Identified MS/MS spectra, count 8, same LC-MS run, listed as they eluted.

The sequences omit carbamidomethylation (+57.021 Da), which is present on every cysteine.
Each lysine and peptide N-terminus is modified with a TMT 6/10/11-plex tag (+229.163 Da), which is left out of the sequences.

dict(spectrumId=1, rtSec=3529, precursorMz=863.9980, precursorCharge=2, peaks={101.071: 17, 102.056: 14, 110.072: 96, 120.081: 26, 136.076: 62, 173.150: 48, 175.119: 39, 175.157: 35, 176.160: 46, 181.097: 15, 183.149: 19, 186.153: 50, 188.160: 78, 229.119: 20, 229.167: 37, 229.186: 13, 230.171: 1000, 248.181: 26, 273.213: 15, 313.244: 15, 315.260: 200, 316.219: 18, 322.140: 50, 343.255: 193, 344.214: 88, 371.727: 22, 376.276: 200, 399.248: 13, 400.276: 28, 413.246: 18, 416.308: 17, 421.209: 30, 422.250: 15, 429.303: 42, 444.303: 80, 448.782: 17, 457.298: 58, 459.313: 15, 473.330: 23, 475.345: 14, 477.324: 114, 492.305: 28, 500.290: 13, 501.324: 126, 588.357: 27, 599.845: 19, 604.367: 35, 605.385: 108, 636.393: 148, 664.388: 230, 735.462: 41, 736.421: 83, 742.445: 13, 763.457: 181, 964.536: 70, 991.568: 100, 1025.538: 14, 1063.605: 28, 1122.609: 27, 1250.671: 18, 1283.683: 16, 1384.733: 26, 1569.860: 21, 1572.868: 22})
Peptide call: ITGYVVEMQTK (almost certain)
Protein match: Titin (Ttn, A2ASS6)
Residues the ladder does not order: V6-E7
Peaks accounted for: 376.276 is y1 +K; 477.324 is y2 +T; 605.385 is y3 +Q; 736.421 is y4 +M; 964.536 is y6 +VE; 1063.605 is y7 +V; 1283.683 is y9 +GY; 1384.733 is y10 +T; 343.255 is b1 +I; 444.303 is b2 +T; 501.324 is b3 +G; 664.388 is b4 +Y; 763.457 is b5 +V; 991.568 is b7 +VE; 1122.609 is b8 +M; 1250.671 is b9 +Q; 459.313 is y2-H2O; 588.357 is y3-NH3; 315.260 is a1; 416.308 is a2; 473.330 is a3; 636.393 is a4; 735.462 is a5; 229.119 is VE internal; 322.140 is TGY internal; 421.209 is TGYV internal; 101.071 is imm(Q); 102.056 is imm(E); 136.076 is imm(Y); 230.171 is cleaved tag

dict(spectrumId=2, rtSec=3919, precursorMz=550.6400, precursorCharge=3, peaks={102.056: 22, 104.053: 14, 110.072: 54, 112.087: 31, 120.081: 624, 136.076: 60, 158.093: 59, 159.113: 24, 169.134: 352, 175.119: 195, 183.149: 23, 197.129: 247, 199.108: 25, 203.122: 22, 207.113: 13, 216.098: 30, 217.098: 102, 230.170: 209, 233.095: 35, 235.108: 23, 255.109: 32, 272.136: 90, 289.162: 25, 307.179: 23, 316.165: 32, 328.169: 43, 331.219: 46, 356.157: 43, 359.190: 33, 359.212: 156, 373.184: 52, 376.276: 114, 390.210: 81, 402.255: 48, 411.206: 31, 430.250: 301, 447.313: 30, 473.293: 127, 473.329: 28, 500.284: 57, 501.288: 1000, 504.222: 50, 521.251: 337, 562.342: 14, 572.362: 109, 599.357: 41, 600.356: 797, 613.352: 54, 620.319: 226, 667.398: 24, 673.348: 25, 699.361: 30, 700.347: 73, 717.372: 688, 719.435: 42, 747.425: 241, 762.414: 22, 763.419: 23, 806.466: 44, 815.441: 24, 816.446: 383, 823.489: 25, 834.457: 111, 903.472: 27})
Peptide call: EAAVFSVPVMTNR (highly likely)
Protein match: Collagen alpha-1(XV) chain (Col15a1, O35206)
Residues the ladder does not order: none
Peaks accounted for: 175.119 is y1 +R; 289.162 is y2 +N; 390.210 is y3 +T; 521.251 is y4 +M; 620.319 is y5 +V; 717.372 is y6 +P; 359.190 is y6++; 816.446 is y7 +V; 903.472 is y8 +S; 359.212 is b1 +E; 430.250 is b2 +A; 501.288 is b3 +A; 600.356 is b4 +V; 747.425 is b5 +F; 834.457 is b6 +S; 158.093 is y1-NH3; 272.136 is y2-NH3; 373.184 is y3-NH3; 504.222 is y4-NH3; 699.361 is y6-H2O; 700.347 is y6-NH3; 331.219 is a1; 402.255 is a2; 473.293 is a3; 572.362 is a4; 806.466 is a6; 169.134 is VP-CO internal; 197.129 is VP internal; 207.113 is FS-CO internal; 216.098 is TN internal; 217.098 is FS-H2O internal; 233.095 is MT internal; 235.108 is FS internal; 328.169 is PVM internal; 102.056 is imm(E); 104.053 is imm(M); 112.087 is imm(R-NH3); 120.081 is imm(F); 230.170 is cleaved tag

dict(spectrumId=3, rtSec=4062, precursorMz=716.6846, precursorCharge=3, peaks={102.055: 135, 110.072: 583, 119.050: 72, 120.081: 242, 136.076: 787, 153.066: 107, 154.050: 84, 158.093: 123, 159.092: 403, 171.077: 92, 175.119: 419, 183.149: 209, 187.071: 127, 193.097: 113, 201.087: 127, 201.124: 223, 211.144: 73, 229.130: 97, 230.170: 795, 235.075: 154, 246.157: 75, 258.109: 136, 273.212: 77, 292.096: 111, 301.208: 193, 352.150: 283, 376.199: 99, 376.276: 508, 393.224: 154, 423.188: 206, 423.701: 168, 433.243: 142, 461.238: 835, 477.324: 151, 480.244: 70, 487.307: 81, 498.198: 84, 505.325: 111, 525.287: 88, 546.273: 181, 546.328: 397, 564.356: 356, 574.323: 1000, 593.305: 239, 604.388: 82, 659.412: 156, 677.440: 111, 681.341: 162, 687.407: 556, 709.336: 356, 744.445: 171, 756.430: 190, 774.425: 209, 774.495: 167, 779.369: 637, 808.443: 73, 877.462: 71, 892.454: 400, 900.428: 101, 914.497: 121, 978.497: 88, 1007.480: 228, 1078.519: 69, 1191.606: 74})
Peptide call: ACLISM[Oxidation]GYDLGEAEFAR (almost certain)
Protein match: Alpha-actinin-2 (Actn2, Q9JI91)
Residues the ladder does not order: S5-G7, G11-E12, A13-E14
Peaks accounted for: 175.119 is y1 +R; 246.157 is y2 +A; 393.224 is y3 +F; 593.305 is y5 +AE; 779.369 is y7 +GE; 892.454 is y8 +L; 1007.480 is y9 +D; 301.208 is b1 +A; 461.238 is b2 +C; 574.323 is b3 +L; 687.407 is b4 +I; 978.497 is b7 +SM[Oxidation]G; 158.093 is y1-NH3; 229.130 is y2-NH3; 376.199 is y3-NH3; 756.430 is b5-H2O; 914.497 is b7-CH4SO; 273.212 is a1; 433.243 is a2; 546.328 is a3; 659.412 is a4; 187.071 is GE internal; 201.087 is EA internal; 201.124 is IS internal; 235.075 is SM[Oxidation] internal; 258.109 is GEA internal; 292.096 is SM[Oxidation]G internal; 102.055 is imm(E); 120.081 is imm(F); 136.076 is imm(Y); 230.170 is cleaved tag

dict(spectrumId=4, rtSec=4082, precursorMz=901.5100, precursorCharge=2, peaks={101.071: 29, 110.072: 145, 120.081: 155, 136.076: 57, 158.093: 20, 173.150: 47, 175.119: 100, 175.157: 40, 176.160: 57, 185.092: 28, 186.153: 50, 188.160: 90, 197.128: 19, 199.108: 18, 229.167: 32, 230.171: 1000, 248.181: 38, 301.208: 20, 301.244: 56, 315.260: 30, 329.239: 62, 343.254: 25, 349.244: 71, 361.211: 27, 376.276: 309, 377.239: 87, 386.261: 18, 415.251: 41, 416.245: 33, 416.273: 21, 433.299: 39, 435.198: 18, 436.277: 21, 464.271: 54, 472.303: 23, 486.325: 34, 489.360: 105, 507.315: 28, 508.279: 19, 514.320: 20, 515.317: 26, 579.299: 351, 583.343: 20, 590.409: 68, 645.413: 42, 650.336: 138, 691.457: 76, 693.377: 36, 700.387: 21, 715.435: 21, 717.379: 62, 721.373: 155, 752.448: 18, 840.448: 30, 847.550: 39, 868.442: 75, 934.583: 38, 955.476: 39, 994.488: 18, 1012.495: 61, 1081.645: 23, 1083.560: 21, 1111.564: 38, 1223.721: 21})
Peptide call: FSDAAFSGVTTLK (almost certain)
Protein match: Chondroadherin (Chad, O55226)
Residues the ladder does not order: none
Peaks accounted for: 376.276 is y1 +K; 489.360 is y2 +L; 590.409 is y3 +T; 691.457 is y4 +T; 847.550 is y6 +GV; 934.583 is y7 +S; 1081.645 is y8 +F; 1223.721 is y10 +AA; 377.239 is b1 +F; 464.271 is b2 +S; 579.299 is b3 +D; 650.336 is b4 +A; 721.373 is b5 +A; 868.442 is b6 +F; 955.476 is b7 +S; 1012.495 is b8 +G; 1111.564 is b9 +V; 994.488 is b8-H2O; 349.244 is a1; 436.277 is a2; 693.377 is a5; 840.448 is a6; 120.081 is imm(F); 230.171 is cleaved tag

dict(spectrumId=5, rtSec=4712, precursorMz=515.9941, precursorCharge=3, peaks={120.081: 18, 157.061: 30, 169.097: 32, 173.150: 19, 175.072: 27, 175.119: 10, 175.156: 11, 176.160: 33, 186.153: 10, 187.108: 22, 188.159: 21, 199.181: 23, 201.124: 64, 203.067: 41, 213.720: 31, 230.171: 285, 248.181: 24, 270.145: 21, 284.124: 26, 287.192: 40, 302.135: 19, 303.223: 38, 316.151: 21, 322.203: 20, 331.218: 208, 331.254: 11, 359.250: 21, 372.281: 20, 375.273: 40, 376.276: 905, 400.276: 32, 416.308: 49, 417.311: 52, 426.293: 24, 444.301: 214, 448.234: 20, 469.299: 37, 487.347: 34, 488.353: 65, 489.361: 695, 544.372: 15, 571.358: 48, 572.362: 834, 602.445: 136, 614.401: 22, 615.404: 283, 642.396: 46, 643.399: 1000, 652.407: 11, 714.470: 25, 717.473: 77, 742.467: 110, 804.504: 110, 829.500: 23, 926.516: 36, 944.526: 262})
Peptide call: TLAGAVSDLLK (almost certain)
Protein match: Talin-2 (Tln2, Q71LX4)
Residues the ladder does not order: A3-G4
Peaks accounted for: 376.276 is y1 +K; 489.361 is y2 +L; 602.445 is y3 +L; 717.473 is y4 +D; 804.504 is y5 +S; 331.218 is b1 +T; 444.301 is b2 +L; 572.362 is b4 +AG; 643.399 is b5 +A; 742.467 is b6 +V; 829.500 is b7 +S; 944.526 is b8 +D; 359.250 is y1-NH3; 426.293 is b2-H2O; 926.516 is b8-H2O; 303.223 is a1; 416.308 is a2; 487.347 is a3; 615.404 is a5; 714.470 is a6; 169.097 is VS-H2O internal; 175.072 is SD-CO internal; 187.108 is VS internal; 203.067 is SD internal; 284.124 is VSD-H2O internal; 302.135 is VSD internal; 316.151 is SDL internal; 230.171 is cleaved tag

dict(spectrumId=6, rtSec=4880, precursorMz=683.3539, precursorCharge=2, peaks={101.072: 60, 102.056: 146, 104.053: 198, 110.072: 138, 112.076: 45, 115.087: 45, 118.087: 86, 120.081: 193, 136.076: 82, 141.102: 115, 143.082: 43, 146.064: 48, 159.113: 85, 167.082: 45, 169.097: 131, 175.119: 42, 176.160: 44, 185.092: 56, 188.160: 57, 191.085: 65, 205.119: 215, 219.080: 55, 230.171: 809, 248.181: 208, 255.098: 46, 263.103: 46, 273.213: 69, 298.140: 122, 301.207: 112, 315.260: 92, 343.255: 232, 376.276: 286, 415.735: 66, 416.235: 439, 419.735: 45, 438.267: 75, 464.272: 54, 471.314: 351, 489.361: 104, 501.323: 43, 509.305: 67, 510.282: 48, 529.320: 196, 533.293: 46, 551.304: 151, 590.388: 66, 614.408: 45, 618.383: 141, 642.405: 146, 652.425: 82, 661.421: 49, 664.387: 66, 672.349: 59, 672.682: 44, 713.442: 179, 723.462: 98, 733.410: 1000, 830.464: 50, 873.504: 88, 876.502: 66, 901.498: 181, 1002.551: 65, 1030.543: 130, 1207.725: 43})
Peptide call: IQFDPAEMSV (almost certain)
Protein match: Antiviral innate immune response receptor RIG-I (Rigi, Q6Q899)
Residues the ladder does not order: none
Peaks accounted for: 118.087 is y1 +V; 205.119 is y2 +S; 343.255 is b1 +I; 471.314 is b2 +Q; 618.383 is b3 +F; 733.410 is b4 +D; 830.464 is b5 +P; 901.498 is b6 +A; 1030.543 is b7 +E; 315.260 is a1; 590.388 is a3; 873.504 is a6; 1002.551 is a7; 298.140 is PAE internal; 101.072 is imm(Q); 102.056 is imm(E); 104.053 is imm(M); 120.081 is imm(F); 230.171 is cleaved tag
Likely co-fragmented peptide: ADLIAYLK, charge 2, m/z 682.93; its peaks: 376.276 is y1; 416.235 is b2; 489.361 is y2; 529.320 is b3; 642.405 is b4; 652.425 is y3; 713.442 is b5; 723.462 is y4; 876.502 is b6

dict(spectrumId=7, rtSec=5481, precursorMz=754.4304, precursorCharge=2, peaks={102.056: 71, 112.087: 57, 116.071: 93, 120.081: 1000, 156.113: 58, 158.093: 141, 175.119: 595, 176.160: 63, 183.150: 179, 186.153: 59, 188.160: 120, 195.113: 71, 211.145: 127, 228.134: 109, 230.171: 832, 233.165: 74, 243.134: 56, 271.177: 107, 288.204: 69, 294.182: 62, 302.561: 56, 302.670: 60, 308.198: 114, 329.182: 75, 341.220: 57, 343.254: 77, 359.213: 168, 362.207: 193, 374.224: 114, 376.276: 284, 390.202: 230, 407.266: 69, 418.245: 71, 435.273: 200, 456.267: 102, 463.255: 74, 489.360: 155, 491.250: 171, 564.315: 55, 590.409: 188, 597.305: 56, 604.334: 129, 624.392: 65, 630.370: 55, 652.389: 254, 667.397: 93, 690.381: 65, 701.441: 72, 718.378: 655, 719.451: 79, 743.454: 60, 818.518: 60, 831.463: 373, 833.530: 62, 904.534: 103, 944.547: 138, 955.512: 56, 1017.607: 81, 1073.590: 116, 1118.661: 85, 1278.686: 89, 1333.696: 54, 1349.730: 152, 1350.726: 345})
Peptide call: CTINILEFLR (almost certain)
Protein match: Xin actin-binding repeat-containing protein 2 (Xirp2, Q4U4S6)
Residues the ladder does not order: none
Peaks accounted for: 175.119 is y1 +R; 288.204 is y2 +L; 435.273 is y3 +F; 564.315 is y4 +E; 904.534 is y7 +NIL; 1017.607 is y8 +I; 1118.661 is y9 +T; 390.202 is b1 +C; 491.250 is b2 +T; 604.334 is b3 +I; 718.378 is b4 +N; 831.463 is b5 +I; 944.547 is b6 +L; 1073.590 is b7 +E; 158.093 is y1-NH3; 271.177 is y2-NH3; 418.245 is y3-NH3; 362.207 is a1; 463.255 is a2; 690.381 is a4; 228.134 is IN internal; 243.134 is LE internal; 329.182 is TIN internal; 341.220 is INI internal; 102.056 is imm(E); 112.087 is imm(R-NH3); 120.081 is imm(F); 230.171 is cleaved tag

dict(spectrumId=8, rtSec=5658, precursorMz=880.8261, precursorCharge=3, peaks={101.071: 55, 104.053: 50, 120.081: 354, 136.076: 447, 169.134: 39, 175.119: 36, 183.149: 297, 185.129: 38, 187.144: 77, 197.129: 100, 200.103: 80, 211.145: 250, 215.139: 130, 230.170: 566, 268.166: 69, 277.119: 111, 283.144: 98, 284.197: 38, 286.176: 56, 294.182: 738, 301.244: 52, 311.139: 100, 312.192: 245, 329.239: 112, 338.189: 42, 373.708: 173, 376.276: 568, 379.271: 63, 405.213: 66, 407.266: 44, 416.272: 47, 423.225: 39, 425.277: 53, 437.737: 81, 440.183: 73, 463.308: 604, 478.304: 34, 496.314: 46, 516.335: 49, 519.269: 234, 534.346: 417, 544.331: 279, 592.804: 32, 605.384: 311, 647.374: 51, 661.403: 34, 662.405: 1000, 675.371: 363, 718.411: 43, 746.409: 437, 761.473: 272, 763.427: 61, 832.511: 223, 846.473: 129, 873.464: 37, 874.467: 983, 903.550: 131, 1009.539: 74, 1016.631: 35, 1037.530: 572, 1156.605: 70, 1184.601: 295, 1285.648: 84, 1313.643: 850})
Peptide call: VSQMAQYFEPLTLAAVGAASK (almost certain)
Protein match: Talin-1 (Tln1, P26039)
Residues the ladder does not order: P10-T12
Peaks accounted for: 376.276 is y1 +K; 463.308 is y2 +S; 534.346 is y3 +A; 605.384 is y4 +A; 662.405 is y5 +G; 761.473 is y6 +V; 832.511 is y7 +A; 903.550 is y8 +A; 1016.631 is y9 +L; 1156.605 is y20++; 329.239 is b1 +V; 416.272 is b2 +S; 544.331 is b3 +Q; 675.371 is b4 +M; 746.409 is b5 +A; 874.467 is b6 +Q; 1037.530 is b7 +Y; 1184.601 is b8 +F; 1313.643 is b9 +E; 301.244 is a1; 516.335 is a3; 647.374 is a4; 718.411 is a5; 846.473 is a6; 1009.539 is a7; 1285.648 is a9; 183.149 is PL-CO internal; 185.129 is LA internal; 187.144 is LT-CO internal; 197.129 is LT-H2O internal; 200.103 is AQ internal; 211.145 is PL internal; 215.139 is LT internal; 268.166 is TLA-H2O internal; 277.119 is FE internal; 283.144 is YF-CO internal; 286.176 is TLA internal; 294.182 is PLT-H2O internal; 311.139 is YF internal; 312.192 is PLT internal; 425.277 is PLTL internal; 440.183 is YFE internal; 496.314 is PLTLA internal; 101.071 is imm(Q); 104.053 is imm(M); 120.081 is imm(F); 136.076 is imm(Y); 230.170 is cleaved tag

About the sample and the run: The sample material stems from Mus musculus. Proteomics of mouse muscle with chronic mTORC1 stimulation through muscle-specific Tsc1 deletion, with or without PKB/Akt stimulation, compared with controls. The study tests how mTORC1 drives ubiquitin-proteasome system stimulation and muscle atrophy. Conditions of this sample: material: skeletal muscle. Cleavage enzyme: trypsin. Instrument used: Q Exactive HF.